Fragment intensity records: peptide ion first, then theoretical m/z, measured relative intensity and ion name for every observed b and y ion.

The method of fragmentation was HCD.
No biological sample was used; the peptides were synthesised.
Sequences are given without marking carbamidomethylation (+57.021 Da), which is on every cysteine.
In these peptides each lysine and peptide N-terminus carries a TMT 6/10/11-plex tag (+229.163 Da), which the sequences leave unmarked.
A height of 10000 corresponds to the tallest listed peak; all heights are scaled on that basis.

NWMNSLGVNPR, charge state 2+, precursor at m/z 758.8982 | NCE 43
175.119 = 3101 [y1]
272.172 = 5601 [y2]
344.213 = 10000 [b1]
386.215 = 1000 [y3]
485.283 = 600 [y4]
530.292 = 3601 [b2]
542.305 = 1200 [y5]
655.389 = 800 [y6]
661.333 = 2200 [b3]
742.421 = 800 [y7]
775.376 = 2300 [b4]
856.464 = 900 [y8]
862.408 = 2100 [b5]
975.492 = 700 [b6]
987.504 = 1000 [y9]
1032.513 = 1600 [b7]
1131.582 = 100 [b8]
1173.583 = 600 [y10]
1245.625 = 200 [b9]
1342.677 = 200 [b10]

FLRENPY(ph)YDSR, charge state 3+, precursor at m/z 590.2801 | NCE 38
175.119 = 2200 [y1]
262.151 = 10000 [y2]
323.716 = 700 [b3²⁺]
377.178 = 300 [y3]
377.239 = 500 [b1]
388.237 = 800 [b4²⁺]
440.665 = 1000 [y6²⁺]
445.258 = 3701 [b5²⁺]
490.323 = 800 [b2]
493.785 = 500 [b6²⁺]
540.241 = 300 [y4]
615.299 = 1000 [b7²⁺]
696.831 = 400 [b8²⁺]
754.345 = 3601 [b9²⁺]
797.861 = 400 [b10²⁺]
880.324 = 2000 [y6]
889.509 = 200 [b5]

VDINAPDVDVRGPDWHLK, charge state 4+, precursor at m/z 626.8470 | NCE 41
313.713 = 3301 [y3²⁺]
329.239 = 1500 [b1]
376.276 = 7598 [y1]
406.753 = 1000 [y4²⁺]
444.266 = 10000 [b2]
446.261 = 600 [y9³⁺]
489.360 = 9399 [y2]
517.626 = 200 [y11³⁺]
541.303 = 400 [y7²⁺]
557.350 = 4099 [b3]
588.319 = 200 [y13³⁺]
619.354 = 200 [y8²⁺]
626.419 = 1400 [y3]
668.888 = 2700 [y9²⁺]
671.393 = 5698 [b4]
712.391 = 300 [b11²⁺]
726.401 = 500 [y10²⁺]
742.430 = 1801 [b5]
775.936 = 700 [y11²⁺]
812.498 = 1000 [y4]
833.449 = 600 [y12²⁺]
846.941 = 2700 [b14²⁺]
881.976 = 1100 [y13²⁺]
917.494 = 100 [y14²⁺]
939.981 = 200 [b15²⁺]
954.509 = 600 [b7]
1081.599 = 300 [y7]
1168.605 = 600 [b9]

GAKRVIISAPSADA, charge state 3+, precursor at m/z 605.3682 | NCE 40
205.082 = 5000 [y2]
287.192 = 200 [b1]
436.298 = 1000 [b4²⁺]
460.204 = 1000 [y5]
485.832 = 900 [b5²⁺]
542.374 = 2200 [b6²⁺]
598.916 = 2600 [b7²⁺]
642.432 = 9600 [b8²⁺]
677.950 = 10000 [b9²⁺]
726.477 = 1700 [b10²⁺]
769.993 = 5298 [b11²⁺]
805.511 = 500 [b12²⁺]
863.025 = 700 [b13²⁺]
1354.893 = 500 [b9]

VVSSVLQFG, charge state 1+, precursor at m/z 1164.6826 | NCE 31
329.239 = 4500 [b1]
351.166 = 200 [y3]
428.307 = 4800 [b2]
515.339 = 3101 [b3]
602.371 = 7900 [b4]
701.440 = 10000 [b5]
814.524 = 8501 [b6]
942.582 = 7100 [b7]
1089.651 = 1899 [b8]

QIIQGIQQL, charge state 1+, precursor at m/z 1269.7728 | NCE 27
260.160 = 200 [y2]
358.229 = 2400 [b1]
388.219 = 300 [y3]
471.313 = 4399 [b2]
558.325 = 100 [y5]
584.397 = 7002 [b3]
686.383 = 900 [y6]
712.456 = 7998 [b4]
769.477 = 4399 [b5]
799.467 = 600 [y7]
882.561 = 10000 [b6]
912.551 = 300 [y8]
1010.620 = 5801 [b7]
1138.678 = 5098 [b8]